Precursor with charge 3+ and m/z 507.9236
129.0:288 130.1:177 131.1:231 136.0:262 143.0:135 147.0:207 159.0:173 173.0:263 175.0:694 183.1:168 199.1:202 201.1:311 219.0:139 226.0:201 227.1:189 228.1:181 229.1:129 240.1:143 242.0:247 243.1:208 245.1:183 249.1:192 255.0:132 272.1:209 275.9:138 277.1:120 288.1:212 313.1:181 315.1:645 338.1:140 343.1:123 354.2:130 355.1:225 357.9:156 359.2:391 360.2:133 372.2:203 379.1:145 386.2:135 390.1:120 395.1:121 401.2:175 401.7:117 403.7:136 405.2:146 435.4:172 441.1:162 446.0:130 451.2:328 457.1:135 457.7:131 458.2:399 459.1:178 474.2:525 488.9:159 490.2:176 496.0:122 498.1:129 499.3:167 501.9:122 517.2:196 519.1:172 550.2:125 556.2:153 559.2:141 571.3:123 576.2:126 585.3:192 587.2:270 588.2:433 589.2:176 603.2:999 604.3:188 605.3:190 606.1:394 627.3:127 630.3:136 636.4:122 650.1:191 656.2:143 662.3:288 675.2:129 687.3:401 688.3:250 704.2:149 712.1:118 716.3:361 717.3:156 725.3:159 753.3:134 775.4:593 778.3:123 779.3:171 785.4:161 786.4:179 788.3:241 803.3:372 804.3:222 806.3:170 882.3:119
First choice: KDQM[+15.9949]SLSLEDALR - 0.99
Mods: oxidation on M4
Elemental formula: C62H108N18O24S
Monoisotopic mass: 1520.7505 Da
Precursor error: -1.0 ppm
Matched intensity: 31%
Cleavages seen: 10 of 12
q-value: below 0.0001
Order not fixed by the main ion series: K1-Q3
Explained peaks: y1 = 175.0; y2 = 288.1; y3 = 359.2; y4 = 474.2; y5 = 603.2; y6 = 716.3; y7 = 803.3; b3 = 372.2; b4 = 519.1; b5 = 606.1; b7 = 806.3; b7++ = 403.7; y4-NH3 = 457.1; b2-H2O = 226.0; b3-NH3 = 355.1; b5-H2O = 588.2; b8-H2O++ = 451.2; b5-H2O iso1 = 589.2; y5 iso1 = 604.3; y6 iso1 = 717.3; y7 iso1 = 804.3

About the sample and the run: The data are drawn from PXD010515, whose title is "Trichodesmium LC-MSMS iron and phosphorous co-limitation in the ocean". Origin (species): Trichodesmium erythraeum IMS101. The sample: strain: IMS101. Proteins were digested with trypsin. Acquired on Orbitrap Fusion. Fragment m/z values are accurate only to about 0.5.